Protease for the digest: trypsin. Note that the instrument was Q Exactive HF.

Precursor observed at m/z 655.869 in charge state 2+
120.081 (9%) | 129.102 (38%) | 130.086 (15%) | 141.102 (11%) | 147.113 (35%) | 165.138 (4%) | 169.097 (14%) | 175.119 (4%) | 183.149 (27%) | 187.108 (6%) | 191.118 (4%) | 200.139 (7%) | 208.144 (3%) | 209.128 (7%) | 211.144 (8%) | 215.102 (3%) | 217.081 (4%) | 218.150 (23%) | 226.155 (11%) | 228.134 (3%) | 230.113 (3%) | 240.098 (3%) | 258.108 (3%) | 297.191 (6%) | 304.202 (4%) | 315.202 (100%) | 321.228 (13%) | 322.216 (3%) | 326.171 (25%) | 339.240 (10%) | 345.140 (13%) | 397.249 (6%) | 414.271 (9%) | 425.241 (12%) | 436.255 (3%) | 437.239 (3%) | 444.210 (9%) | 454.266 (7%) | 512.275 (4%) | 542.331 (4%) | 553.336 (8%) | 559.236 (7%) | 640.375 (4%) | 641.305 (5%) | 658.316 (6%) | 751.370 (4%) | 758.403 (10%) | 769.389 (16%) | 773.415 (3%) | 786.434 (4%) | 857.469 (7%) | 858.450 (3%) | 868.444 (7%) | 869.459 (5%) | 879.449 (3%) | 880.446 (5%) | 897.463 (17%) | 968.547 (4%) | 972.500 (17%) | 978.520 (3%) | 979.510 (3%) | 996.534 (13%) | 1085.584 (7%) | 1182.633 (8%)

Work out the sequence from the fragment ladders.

Converting the precursor at m/z 655.869 (2+) to neutral mass gives 1309.723 Da.

y ions: C-terminus first, starting mass water plus a proton (19.018):
y1 147.113: +128.095 = K
y2 218.150: +71.037 = A
y3 315.202: +97.052 = P
y4 414.271: +99.069 = V
y5 542.331: +128.060 = Q
y7 758.403: +216.072 = a gap, perhaps D + T, or E + S
y8 857.469: +99.066 = V
y9 972.500: +115.031 = D
y10 1085.584: +113.084 = L/I
y11 1182.633: +97.049 = P
What remains between the final y ion and the whole peptide (MH+)? 128.10 = K

From a start of one proton (1.007), the b ions read from the N-terminal end:
b2 226.155: +225.148 = a gap, perhaps K + P
b3 339.240: +113.085 = L/I
b4 454.266: +115.026 = D
b5 553.336: +99.070 = V
b? 897.463: +344.127 = a stretch of undetermined residues
b? 996.534: +99.071 = V
The whole peptide (MH+ - H2O) lies 296.19 above the last b ion, matching a stretch of undetermined residues

The steps fix KPLDV{216.072}QVPAK, where a mass stands for residues that they leave open. Any L could be I.

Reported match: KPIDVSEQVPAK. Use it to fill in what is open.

216.072: SE, 216.075 by calculation
Peptide mass: 1309.724 Da (calculated).

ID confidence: 99%
Labelled peaks: y(1)-H2O at 129.102, y(1)-NH3 at 130.086, internal PA-CO at 141.102, y(1) at 147.113, internal PA at 169.097, internal PI-CO at 183.149, internal VS at 187.108, y(2)-H2O at 200.139, b(2)-H2O at 208.144, b(2)-NH3 at 209.128, internal PI at 211.144, internal DV at 215.102, internal SE at 217.081, y(2) at 218.150, b(2) at 226.155, internal QV at 228.134, internal EQ-CO at 230.113, internal EQ-H2O at 240.098, internal EQ at 258.108, y(3)-H2O at 297.191, y(3) at 315.202, b(3)-H2O at 321.228, b(3)-NH3 at 322.216, internal PID at 326.171, b(3) at 339.240, internal SEQ at 345.140, y(4) at 414.271, internal PIDV at 425.241, b(4)-H2O at 436.255, b(4)-NH3 at 437.239, internal VSEQ at 444.210, b(4) at 454.266, internal PIDVS at 512.275, y(5) at 542.331, b(5) at 553.336, y(7) at 758.403, y(8) at 857.469, b(8)-H2O at 879.449, b(8)-NH3 at 880.446, b(8) at 897.463, a(9) at 968.547, y(9) at 972.500, b(9)-H2O at 978.520, b(9)-NH3 at 979.510, b(9) at 996.534, y(10) at 1085.584, y(11) at 1182.633